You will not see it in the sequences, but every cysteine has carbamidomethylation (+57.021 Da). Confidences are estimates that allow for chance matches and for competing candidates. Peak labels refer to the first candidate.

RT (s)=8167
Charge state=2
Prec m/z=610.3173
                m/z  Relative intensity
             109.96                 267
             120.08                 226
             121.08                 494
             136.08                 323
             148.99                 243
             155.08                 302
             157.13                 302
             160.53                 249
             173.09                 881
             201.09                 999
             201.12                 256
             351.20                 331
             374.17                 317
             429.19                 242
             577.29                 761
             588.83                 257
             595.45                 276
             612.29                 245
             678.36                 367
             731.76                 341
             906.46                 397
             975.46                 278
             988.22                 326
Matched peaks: 351.20 = y3 | 577.29 = y5 | 678.36 = y6 | 906.46 = y8 | 201.09 = b2 | 429.19 = b4 | 173.09 = a2 | 374.17 = int. PEF | 120.08 = immonium F
First choice: AELDLTPEFGK - 99%
Modifications: none
Molecular formula: C55H86N12O19
Precursor error: +5.6 ppm
Explained intensity: 52%
Organism: Physcomitrium patens
Measured neutral mass: 1218.620 Da
Stretches of unproven order: A1-E2, P7-E8, F9-K11

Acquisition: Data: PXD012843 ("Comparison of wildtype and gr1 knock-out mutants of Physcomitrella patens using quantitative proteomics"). Species of origin: Physcomitrium patens. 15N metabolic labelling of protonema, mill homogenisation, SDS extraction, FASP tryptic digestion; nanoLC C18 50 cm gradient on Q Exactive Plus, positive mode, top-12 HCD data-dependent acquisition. Sample details: material: protonema; treatment: high light; time: 1 h; mixed genotypes: wild type background (plastid roGFP2 sensor line) and gr1 knockout. Proteins were cut into peptides with trypsin. Note that fragmentation was by HCD.